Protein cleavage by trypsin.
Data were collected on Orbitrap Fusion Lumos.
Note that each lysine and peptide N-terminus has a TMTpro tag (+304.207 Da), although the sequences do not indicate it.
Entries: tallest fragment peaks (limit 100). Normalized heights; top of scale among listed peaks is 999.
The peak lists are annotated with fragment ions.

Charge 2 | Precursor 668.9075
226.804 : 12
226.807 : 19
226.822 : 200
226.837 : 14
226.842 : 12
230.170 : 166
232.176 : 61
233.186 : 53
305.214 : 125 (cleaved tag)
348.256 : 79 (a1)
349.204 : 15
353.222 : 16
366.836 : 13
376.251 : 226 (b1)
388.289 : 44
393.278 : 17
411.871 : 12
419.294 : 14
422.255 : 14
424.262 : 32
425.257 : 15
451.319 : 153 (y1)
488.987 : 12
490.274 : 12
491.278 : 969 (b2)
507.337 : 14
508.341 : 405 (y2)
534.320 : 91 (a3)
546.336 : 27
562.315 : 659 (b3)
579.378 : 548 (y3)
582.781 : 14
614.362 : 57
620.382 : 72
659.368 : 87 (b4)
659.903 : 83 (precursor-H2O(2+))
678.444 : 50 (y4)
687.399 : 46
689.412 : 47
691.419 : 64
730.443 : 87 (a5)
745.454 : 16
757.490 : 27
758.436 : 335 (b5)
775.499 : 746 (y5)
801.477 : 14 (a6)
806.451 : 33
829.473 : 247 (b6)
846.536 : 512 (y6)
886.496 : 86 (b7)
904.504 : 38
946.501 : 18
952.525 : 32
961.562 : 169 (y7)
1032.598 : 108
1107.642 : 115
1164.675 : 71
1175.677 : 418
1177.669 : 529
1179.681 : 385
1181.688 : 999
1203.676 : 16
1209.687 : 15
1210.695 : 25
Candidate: ADAPVAGK 99%
Theoretical neutral mass: 1335.8007 Da; Error: -0.2 ppm; Bond coverage: 7 of 7; Order not shown by the fragments: none